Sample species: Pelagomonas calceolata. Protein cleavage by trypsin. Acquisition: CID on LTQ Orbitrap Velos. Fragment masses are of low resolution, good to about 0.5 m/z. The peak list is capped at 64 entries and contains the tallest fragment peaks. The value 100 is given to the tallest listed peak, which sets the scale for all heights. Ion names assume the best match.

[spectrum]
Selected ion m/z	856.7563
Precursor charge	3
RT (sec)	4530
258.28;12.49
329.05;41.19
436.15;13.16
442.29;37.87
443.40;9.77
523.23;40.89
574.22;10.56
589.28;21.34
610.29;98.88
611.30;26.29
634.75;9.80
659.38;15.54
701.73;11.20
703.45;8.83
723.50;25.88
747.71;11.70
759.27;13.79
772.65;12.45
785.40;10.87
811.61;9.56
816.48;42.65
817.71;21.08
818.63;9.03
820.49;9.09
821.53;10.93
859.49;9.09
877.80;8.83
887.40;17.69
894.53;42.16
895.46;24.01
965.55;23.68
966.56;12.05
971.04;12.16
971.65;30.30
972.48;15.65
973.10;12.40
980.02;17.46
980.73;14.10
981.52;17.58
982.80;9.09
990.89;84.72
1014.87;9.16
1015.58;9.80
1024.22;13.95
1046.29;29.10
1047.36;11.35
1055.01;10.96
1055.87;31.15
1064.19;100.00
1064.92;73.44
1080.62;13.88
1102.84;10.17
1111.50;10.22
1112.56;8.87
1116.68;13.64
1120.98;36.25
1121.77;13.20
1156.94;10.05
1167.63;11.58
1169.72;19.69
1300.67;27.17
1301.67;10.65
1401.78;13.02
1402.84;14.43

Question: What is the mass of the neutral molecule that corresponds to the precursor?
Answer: The calculation (m/z − 1.00728) × 3 returns 2567.247 Da.

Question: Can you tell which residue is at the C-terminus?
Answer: R (arginine).

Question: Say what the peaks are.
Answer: 258.28: b3, 329.05: b4, 436.15: y4, 442.29: b5, 443.40: b5 iso1, 523.23: y5, 589.28: b6, 610.29: y6, 611.30: y6 iso1, 634.75: y13 2+, 701.73: b14 2+, 703.45: b7, 723.50: y7, 816.48: b8, 820.49: y8-NH3, 859.49: a9, 887.40: b9, 894.53: y9, 895.46: y9 iso1, 965.55: y10, 966.56: y10 iso1, 971.04: b20-H2O 2+, 980.02: b20 2+, 990.89: y20 2+, 1015.58: b10, 1064.19: y21 2+, 1080.62: y11, 1116.68: b11, 1120.98: y22 2+, 1167.63: y12, 1300.67: b13, 1301.67: b13 iso1, 1401.78: b14

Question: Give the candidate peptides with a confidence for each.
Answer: [Acetyl]-SGAALFNLAQTALTSDAGNISSSSSR (prob. 99%)

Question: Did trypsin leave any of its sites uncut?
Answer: No missed sites.

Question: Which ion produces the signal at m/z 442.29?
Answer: That's b5 at m/z 442.29, in other words the first 5 residues (SGAAL), charge 1+.

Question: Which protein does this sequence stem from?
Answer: Uncharacterized protein (PECAL_3P08480, A0A8J2SPE0), residues 2 to 27.

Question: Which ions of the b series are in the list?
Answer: b3, b4, b5, b6, b7, b8, b9, b10, b11, b13, b14 and b20.